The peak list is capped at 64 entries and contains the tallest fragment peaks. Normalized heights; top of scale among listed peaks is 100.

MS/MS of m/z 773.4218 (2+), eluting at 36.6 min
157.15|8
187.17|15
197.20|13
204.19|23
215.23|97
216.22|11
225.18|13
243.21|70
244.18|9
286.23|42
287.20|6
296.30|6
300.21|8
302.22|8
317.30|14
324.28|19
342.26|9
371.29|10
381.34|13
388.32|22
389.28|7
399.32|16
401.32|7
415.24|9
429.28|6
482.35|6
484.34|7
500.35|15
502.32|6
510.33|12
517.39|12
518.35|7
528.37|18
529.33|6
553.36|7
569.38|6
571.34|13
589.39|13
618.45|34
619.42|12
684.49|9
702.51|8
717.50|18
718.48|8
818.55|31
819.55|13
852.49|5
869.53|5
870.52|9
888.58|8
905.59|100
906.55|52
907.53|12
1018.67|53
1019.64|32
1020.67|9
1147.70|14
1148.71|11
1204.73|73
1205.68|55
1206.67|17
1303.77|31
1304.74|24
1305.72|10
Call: EIVGEISTVTEAIGK - 0.99
Elemental formula: C67H116N16O25; Theoretical neutral mass: 1544.8298 Da; Mass error: -0.5 ppm; Bond coverage: 12 of 14; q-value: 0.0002; Measured neutral mass: 1544.829 Da; Residues the ladder does not order: E1-I2, G14-K15
Fragment assignments:
157.15|8 unknown
187.17|15 y2-NH3+
197.20|13 unknown
204.19|23 y2+
215.23|97 a2+
216.22|11 unknown
225.18|13 b2-H2O+
243.21|70 b2+
244.18|9 unknown
286.23|42 unknown
287.20|6 unknown
296.30|6 unknown
300.21|8 y3-NH3+
302.22|8 unknown
317.30|14 y3+
324.28|19 b3-H2O+
342.26|9 b3+
371.29|10 a4+ or y4-NH3+
381.34|13 b4-H2O+
388.32|22 y4+
389.28|7 y4+ 13C
399.32|16 b4+
401.32|7 unknown
415.24|9 unknown
429.28|6 unknown
482.35|6 unknown
484.34|7 unknown
500.35|15 a5+ or y5-NH3+
502.32|6 unknown
510.33|12 b5-H2O+
517.39|12 y5+
518.35|7 unknown
528.37|18 b5+
529.33|6 b5+ 13C
553.36|7 unknown
569.38|6 unknown
571.34|13 unknown
589.39|13 unknown
618.45|34 y6+
619.42|12 y6+ 13C
684.49|9 unknown
702.51|8 unknown
717.50|18 y7+
718.48|8 y7+ 13C
818.55|31 y8+
819.55|13 y8+ 13C
852.49|5 unknown
869.53|5 unknown
870.52|9 unknown
888.58|8 y9-NH3+
905.59|100 y9+
906.55|52 y9+ 13C
907.53|12 unknown
1018.67|53 y10+
1019.64|32 y10+ 13C
1020.67|9 unknown
1147.70|14 y11+
1148.71|11 y11+ 13C
1204.73|73 y12+
1205.68|55 y12+ 13C
1206.67|17 unknown
1303.77|31 y13+
1304.74|24 y13+ 13C
1305.72|10 unknown

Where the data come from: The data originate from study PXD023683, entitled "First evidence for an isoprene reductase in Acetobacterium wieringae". Pooled cell aggregates bead-beaten, 30 kDa filter washed, FASP with DTT/iodoacetamide and trypsin; nanoLC C18 30 min gradient, Orbitrap Fusion Lumos positive ESI data-dependent acquisition, label-free. Conditions of this sample: organism: enrichment culture (Acetobacterium wieringae and Comamonas sp.); material: cells; medium: H2/bicarbonate minimal medium; treatment: no isoprene; time: 10 days. Enzyme used for proteolysis: trypsin. MS instrument: Orbitrap Fusion Lumos | fragmentation: HCD. Low-resolution MS/MS; allow 0.5 m/z on fragment masses.